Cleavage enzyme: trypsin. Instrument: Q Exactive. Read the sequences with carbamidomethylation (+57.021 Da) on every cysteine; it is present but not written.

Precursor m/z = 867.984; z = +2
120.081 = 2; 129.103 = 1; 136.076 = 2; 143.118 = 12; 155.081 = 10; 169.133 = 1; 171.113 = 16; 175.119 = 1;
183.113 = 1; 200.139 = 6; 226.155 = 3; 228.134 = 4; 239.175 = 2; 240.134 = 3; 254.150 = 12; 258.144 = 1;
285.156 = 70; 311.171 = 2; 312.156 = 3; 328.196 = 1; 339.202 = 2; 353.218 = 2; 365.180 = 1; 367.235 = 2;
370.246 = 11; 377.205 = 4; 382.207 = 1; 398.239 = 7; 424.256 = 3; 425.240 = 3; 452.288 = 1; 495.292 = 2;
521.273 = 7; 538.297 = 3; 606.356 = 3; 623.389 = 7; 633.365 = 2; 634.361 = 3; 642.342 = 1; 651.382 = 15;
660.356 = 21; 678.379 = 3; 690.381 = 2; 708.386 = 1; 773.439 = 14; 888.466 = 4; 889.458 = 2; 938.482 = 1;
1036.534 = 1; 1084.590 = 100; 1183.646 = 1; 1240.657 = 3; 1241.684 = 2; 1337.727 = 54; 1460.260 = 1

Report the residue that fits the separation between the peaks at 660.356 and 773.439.
Gap 113.083: leucine or isoleucine (L/I), residue mass 113.084.

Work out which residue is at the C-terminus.
It is lysine (K).

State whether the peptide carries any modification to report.
No, there is none to report.

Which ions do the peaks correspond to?
- y1-H2O, 129.103
- a2, 143.118
- int PG, 155.081
- b2, 171.113
- int IN-CO, 200.139
- int IN, 228.134
- int PGV, 254.150
- y2-H2O, 258.144
- b3, 285.156
- int PVD, 312.156
- int GVPV, 353.218
- int LPGV, 367.235
- a4, 370.246
- y3, 377.205
- int NLPG, 382.207
- b4, 398.239
- int PVDL, 425.240
- b5, 495.292
- a7, 623.389
- b7-H2O, 633.365
- b7-NH3, 634.361
- y6-H2O, 642.342
- b7, 651.382
- y6, 660.356
- y7, 773.439
- y8, 888.466
- y10, 1084.590
- y11, 1183.646
- b13-H2O, 1241.684
- y13, 1337.727

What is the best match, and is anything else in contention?
GINLPGVPVDLPSVTEK (0.99)